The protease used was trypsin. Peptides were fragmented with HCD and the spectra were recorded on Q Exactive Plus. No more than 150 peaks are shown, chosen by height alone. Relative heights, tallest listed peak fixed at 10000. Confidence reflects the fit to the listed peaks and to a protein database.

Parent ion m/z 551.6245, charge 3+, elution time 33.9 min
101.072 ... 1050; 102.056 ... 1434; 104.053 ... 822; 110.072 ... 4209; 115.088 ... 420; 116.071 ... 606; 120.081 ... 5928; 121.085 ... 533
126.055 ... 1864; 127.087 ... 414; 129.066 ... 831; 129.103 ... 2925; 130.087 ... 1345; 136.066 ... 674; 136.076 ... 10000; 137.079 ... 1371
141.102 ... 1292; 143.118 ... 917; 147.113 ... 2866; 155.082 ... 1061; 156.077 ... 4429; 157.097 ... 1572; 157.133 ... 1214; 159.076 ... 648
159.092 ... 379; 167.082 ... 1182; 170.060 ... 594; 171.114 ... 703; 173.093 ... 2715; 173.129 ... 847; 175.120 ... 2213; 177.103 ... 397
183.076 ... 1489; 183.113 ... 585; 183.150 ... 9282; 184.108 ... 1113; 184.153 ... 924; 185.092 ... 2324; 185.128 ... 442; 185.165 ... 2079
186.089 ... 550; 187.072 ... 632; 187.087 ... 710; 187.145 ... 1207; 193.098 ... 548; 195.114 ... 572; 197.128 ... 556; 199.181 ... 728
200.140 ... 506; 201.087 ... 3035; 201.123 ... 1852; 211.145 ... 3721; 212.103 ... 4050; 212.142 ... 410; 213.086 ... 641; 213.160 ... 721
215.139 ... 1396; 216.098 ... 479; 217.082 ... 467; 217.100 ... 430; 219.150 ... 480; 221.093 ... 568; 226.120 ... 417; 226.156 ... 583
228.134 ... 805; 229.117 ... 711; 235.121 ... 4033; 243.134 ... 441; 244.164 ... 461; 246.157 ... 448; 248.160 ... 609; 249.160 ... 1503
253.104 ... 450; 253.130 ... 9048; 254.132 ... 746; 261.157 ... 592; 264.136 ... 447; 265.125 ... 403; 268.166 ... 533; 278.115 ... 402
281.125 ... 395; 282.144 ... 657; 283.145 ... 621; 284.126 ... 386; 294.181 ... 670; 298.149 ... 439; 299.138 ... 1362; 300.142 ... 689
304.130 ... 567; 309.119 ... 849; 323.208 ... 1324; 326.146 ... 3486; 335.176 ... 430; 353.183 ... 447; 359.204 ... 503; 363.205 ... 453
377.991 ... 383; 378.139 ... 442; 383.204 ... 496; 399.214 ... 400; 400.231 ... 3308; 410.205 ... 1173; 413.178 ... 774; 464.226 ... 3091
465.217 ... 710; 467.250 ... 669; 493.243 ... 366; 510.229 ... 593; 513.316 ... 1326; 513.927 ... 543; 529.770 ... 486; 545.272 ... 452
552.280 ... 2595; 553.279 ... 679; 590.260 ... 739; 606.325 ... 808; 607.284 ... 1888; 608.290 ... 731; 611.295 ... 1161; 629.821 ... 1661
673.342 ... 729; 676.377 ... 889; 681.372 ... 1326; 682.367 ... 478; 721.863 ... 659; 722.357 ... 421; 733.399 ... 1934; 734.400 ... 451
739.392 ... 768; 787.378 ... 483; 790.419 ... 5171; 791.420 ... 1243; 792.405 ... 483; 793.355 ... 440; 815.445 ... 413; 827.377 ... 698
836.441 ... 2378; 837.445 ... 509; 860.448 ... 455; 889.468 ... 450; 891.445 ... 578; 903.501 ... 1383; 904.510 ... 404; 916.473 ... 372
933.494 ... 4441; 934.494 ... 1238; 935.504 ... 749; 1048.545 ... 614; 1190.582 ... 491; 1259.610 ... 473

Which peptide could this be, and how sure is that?
LPPSPNNPPKFPNPH
Probability: 99%

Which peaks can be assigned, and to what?
110.072 immonium H | 120.081 immonium F | 121.085 immonium F iso1 | 156.077 y1+ | 183.150 a2+ | 184.153 a2+ iso1 | 211.145 b2+ | 235.121 y2-H2O+ | 253.130 y2+ | 254.132 y2+ iso1 | 264.136 int PPS-H2O | 281.125 int SPN-H2O | 282.144 int PPS | 299.138 int SPN | 323.208 int PPK | 326.146 int PNN | 413.178 int SPNN | 464.226 y4+ | 467.250 y8++ | 493.243 int PPSPN | 510.229 int PSPNN | 513.927 y14+++ | 606.325 b6+ | 607.284 int PPSPNN | 608.290 int PPSPNN iso1 | 611.295 y5+ | 629.821 y11++ | 673.342 y12++ | 681.372 int PPKFPN | 682.367 int PPKFPN iso1 | 721.863 y13++ | 722.357 y13++ iso1 | 739.392 y6+ | 836.441 y7+ | 837.445 y7+ iso1 | 916.473 y8-NH3+ | 933.494 y8+ | 934.494 y8+ iso1 | 935.504 y8+ iso2